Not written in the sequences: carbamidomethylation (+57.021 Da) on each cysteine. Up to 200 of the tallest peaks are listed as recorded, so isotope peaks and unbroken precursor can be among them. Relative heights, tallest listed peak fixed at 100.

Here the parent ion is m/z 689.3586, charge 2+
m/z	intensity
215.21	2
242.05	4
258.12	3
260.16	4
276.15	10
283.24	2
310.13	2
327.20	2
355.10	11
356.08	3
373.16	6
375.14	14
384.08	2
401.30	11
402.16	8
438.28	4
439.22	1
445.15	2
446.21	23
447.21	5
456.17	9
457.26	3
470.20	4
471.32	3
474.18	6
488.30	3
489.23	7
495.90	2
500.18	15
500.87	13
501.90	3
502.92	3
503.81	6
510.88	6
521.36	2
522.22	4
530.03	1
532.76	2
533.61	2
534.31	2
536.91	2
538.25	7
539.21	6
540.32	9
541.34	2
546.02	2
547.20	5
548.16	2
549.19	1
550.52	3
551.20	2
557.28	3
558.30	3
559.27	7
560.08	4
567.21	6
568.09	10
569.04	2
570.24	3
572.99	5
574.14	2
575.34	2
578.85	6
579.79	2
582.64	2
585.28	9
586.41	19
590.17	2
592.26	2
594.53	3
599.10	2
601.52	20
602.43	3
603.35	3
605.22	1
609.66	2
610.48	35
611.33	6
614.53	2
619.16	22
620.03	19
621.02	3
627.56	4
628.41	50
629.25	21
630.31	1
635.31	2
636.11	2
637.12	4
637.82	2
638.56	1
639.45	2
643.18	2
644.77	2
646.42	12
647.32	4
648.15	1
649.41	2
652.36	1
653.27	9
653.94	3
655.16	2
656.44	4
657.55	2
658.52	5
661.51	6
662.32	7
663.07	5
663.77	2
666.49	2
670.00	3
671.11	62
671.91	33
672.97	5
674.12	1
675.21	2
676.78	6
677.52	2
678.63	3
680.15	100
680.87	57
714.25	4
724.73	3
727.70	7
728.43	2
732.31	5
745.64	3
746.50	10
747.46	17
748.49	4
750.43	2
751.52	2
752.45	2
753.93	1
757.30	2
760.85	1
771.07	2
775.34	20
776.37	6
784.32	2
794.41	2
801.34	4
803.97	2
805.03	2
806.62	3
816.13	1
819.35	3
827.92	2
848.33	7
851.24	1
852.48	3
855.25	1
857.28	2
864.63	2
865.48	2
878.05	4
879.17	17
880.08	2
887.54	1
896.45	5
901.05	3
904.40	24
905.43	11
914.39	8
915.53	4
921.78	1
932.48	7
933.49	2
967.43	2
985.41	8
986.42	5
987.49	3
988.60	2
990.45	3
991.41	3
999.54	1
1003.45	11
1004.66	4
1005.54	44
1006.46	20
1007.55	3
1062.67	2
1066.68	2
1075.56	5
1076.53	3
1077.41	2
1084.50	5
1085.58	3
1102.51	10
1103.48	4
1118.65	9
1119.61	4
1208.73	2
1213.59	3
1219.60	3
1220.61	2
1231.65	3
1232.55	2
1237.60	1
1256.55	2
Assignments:
276.15,y2
375.14,y3
446.21,y4
559.27,y5
646.42,y6
775.34,y7
904.40,y8
1005.54,y9
1118.65,y10
1219.60,y11
610.48,y11 2+
260.16,b3
373.16,b4
474.18,b5
732.31,b7
819.35,b8
932.48,b9
1003.45,b10
1102.51,b11
1231.65,b12
258.12,y2-H2O
242.05,b3-H2O
355.10,b4-H2O
456.17,b5-H2O
585.28,b6-H2O
714.25,b7-H2O
801.34,b8-H2O
914.39,b9-H2O
985.41,b10-H2O
1084.50,b11-H2O
1213.59,b12-H2O
680.15,precursor-H2O 2+
356.08,b4-H2O 13C
447.21,y4 13C
457.26,b5-H2O 13C
647.32,y6 13C
776.37,y7 13C
905.43,y8 13C
915.53,b9-H2O 13C
933.49,b9 13C
986.42,b10-H2O 13C
1006.46,y9 13C
1085.58,b11-H2O 13C
1103.48,b11 13C
1119.61,y10 13C
1220.61,y11 13C
1232.55,b12 13C
Rank 1: SATLTEESLAVEK (99%)
Calculated mass: 1376.7035 Da
Intensity explained: 38%
Bonds covered: 11 of 12
Source protein: Uncharacterized protein (CHLRE_06g278255v5, A0A2K3DPC8)
Location: 354-366
Species: Chlamydomonas reinhardtii
Order not fixed by the main ion series: S1-A2

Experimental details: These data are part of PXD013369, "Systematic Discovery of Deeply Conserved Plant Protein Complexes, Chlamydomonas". The sample is from Chlamydomonas reinhardtii. Proteins were proteolysed with trypsin. Fragment tolerance: 0.5 m/z.